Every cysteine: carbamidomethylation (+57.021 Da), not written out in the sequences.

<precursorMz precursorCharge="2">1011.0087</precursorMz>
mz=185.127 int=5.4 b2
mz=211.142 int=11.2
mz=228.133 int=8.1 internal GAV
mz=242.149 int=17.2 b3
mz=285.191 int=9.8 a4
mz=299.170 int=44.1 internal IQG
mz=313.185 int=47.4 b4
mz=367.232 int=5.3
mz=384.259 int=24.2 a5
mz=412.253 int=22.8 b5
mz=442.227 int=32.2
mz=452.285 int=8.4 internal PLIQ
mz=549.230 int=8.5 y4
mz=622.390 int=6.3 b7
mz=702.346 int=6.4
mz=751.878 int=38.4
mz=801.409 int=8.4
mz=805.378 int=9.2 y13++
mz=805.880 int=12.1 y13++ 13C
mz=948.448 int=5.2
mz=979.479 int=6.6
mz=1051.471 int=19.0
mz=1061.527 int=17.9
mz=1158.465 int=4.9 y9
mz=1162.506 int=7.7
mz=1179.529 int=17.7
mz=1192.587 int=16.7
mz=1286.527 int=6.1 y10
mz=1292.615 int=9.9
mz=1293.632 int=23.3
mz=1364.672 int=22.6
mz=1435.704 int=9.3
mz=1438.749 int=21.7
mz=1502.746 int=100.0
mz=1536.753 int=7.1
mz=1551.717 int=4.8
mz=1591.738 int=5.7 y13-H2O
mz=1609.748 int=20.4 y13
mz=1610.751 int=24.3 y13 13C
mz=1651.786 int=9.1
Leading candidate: AIGAVPLIQGEYM[Oxidation]IP[Oxidation]CEK (toss-up, 40%); else none of these (toss-up, 60%)
Measured neutral mass: 2020.003 Da

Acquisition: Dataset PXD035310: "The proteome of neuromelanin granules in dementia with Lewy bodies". The sample was sourced from Homo sapiens. Protease: trypsin. The spectra come from Orbitrap Fusion Lumos, and fragmentation was by HCD.